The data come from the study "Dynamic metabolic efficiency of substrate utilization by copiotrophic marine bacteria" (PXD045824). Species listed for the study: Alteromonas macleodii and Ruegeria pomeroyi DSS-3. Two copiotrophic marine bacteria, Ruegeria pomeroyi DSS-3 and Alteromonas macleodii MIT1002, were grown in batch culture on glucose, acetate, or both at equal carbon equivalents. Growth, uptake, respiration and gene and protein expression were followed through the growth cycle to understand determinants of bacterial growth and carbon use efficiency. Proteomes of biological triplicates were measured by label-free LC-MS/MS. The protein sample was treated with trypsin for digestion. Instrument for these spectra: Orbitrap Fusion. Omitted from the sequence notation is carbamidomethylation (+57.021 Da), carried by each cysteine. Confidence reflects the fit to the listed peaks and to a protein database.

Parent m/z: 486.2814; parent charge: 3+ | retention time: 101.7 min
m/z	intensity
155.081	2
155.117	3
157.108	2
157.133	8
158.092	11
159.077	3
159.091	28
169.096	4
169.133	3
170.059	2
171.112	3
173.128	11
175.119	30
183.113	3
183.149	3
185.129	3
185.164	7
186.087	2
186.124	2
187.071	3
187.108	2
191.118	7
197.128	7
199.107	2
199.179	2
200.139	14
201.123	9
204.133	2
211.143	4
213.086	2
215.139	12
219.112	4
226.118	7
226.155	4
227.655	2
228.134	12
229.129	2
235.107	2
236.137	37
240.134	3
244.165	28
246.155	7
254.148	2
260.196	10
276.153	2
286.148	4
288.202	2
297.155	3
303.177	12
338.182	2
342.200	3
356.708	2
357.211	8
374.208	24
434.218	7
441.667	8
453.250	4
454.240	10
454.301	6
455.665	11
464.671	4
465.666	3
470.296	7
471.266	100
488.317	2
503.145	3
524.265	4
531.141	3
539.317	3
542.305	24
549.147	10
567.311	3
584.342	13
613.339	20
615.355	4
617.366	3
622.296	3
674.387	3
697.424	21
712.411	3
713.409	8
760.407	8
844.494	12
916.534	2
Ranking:
1. NLKDLLFAAPAGAR [almost certain, 99%]
Elemental formula: C66H109N19O18
Precursor error: +1.8 ppm
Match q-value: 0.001
Protein: Small ribosomal subunit protein bS1 (SPOA0306, Q5LKS3)
Protein positions: 304-317
Neutral mass: 1455.822 Da
Residues the ladder does not order: N1-L2, K3-L5
Identified fragments:
* 157.108 = y1-H2O
* 158.092 = y1-NH3
* 169.096 = int(AP)
* 175.119 = y1
* 191.118 = int(FA-CO)
* 200.139 = a2
* 219.112 = int(FA)
* 226.118 = int(PAG)
* 228.134 = b2
* 229.129 = y2-NH3
* 236.137 = y5++
* 240.134 = int(AAP)
* 246.155 = y2
* 286.148 = y3-NH3
* 297.155 = int(APAG)
* 303.177 = y3
* 342.200 = int(DLL)
* 357.211 = int(LKD)
* 374.208 = y4
* 453.250 = b4-H2O
* 454.240 = y5-NH3
* 470.296 = int(LKDL)
* 471.266 = y5
* 542.305 = y6
* 567.311 = b5-NH3
* 584.342 = b5
* 613.339 = y7
* 615.355 = y12++
* 697.424 = b6
* 760.407 = y8
* 844.494 = b7